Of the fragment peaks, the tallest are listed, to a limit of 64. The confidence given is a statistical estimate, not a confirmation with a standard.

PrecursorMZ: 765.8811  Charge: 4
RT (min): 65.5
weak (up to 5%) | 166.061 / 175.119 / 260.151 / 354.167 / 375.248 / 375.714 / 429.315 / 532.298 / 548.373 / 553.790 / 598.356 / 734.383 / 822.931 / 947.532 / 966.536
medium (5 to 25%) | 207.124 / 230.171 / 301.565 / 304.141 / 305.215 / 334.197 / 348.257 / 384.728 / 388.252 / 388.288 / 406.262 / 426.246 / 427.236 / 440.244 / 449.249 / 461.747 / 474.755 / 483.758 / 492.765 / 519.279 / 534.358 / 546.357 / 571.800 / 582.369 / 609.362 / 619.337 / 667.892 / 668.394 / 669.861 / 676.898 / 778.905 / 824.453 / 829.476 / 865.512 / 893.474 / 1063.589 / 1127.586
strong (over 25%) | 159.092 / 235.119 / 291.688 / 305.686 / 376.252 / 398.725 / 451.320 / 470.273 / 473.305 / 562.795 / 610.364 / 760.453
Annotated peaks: 159.092: imm. W | 207.124: internal-PH-CO | 235.119: internal-PH | 305.215: whole tag | 305.686: b3^2 | 348.257: a1 | 376.252: b1 | 398.725: b4^2 | 440.244: b5-H2O^2 | 449.249: b5^2 | 451.320: y1 | 473.305: b2 | 483.758: b6-H3PO4^2 | 519.279: b7-H3PO4^2 | 534.358: y2-CH4SO | 562.795: b8-H3PO4^2 | 582.369: a3 | 598.356: y2 | 610.364: b3 | 619.337: b9-H3PO4^2 | 669.861: b10-H3PO4^2 | 734.383: b11-H3PO4^2 | 760.453: y4-CH4SO | 824.453: y4 | 893.474: y5-H2O | 1127.586: y7-H2O
Call: (+304.21)-APHWTS(+79.97)ASLTEAAAHPHSPEM(+15.99)K(+304.21) (tentative, 55%) or (+304.21)-APHWT(+79.97)SASLTEAAAHPHSPEM(+15.99)K(+304.21) (speculative, 25%) or (+304.21)-APHWTSASLTEAAAHPHS(+79.97)PEM(+15.99)K(+304.21) (speculative, 10%) or (+304.21)-APHWTSAS(+79.97)LTEAAAHPHSPEM(+15.99)K(+304.21) (speculative, 5%)
Too few site-determining ions to place the modification firmly.
Protein match: Microtubule-associated protein 2 (Map2, P20357)

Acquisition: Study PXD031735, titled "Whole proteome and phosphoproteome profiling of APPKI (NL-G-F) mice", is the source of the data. The sample analysed here came from Mus musculus. Experimental condition: material: brain. Proteolytic enzyme: trypsin. The mass spectrometer used was Q Exactive HF, with HCD as the fragmentation method.